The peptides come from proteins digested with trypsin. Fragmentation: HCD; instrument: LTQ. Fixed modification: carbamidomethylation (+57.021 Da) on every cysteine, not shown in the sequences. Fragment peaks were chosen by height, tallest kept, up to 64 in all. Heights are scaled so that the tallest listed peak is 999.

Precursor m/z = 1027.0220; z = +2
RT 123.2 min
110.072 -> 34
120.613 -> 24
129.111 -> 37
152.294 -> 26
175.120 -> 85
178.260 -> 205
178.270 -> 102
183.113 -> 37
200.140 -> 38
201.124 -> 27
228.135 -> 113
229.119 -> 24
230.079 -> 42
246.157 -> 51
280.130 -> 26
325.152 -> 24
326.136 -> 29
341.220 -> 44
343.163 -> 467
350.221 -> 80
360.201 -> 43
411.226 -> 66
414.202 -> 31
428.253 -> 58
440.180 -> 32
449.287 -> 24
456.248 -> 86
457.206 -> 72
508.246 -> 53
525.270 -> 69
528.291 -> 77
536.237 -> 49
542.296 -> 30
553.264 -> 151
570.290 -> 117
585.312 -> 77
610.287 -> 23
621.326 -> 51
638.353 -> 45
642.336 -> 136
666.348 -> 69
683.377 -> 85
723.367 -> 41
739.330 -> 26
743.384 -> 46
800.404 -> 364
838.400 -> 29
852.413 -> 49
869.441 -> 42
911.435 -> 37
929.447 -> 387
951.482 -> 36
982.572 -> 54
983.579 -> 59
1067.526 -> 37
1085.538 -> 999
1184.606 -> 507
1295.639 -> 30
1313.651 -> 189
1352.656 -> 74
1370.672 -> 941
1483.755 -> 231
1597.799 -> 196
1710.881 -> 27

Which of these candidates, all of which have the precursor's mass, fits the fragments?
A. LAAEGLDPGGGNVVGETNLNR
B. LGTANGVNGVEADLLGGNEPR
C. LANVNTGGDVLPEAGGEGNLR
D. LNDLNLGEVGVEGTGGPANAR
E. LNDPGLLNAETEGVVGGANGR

(D)

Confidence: 99%
Peak annotations: 175.12 y1 | 200.14 a2 | 201.12 internal DL-CO | 228.14 b2 | 229.12 internal DL | 230.08 internal ND | 246.16 y2 | 325.15 b3-H2O | 326.14 b3-NH3 | 341.22 internal LNL | 343.16 b3 | 360.20 y3 | 414.20 internal NLGE | 428.25 a4 | 456.25 b4 | 457.21 internal NDLN | 528.29 y5 | 542.30 a5 | 553.26 b5-NH3 | 570.29 b5 | 585.31 y6 | 642.34 y7 | 666.35 b6-NH3 | 683.38 b6 | 723.37 b7-NH3 | 743.38 y8 | 800.40 y9 | 852.41 b8-NH3 | 869.44 b8 | 911.44 y10-H2O | 929.45 y10 | 951.48 b9-NH3 | 1067.53 y12-H2O | 1085.54 y12 | 1184.61 y13 | 1295.64 y14-H2O | 1313.65 y14 | 1352.66 y15-H2O | 1370.67 y15 | 1483.76 y16 | 1597.80 y17 | 1710.88 y18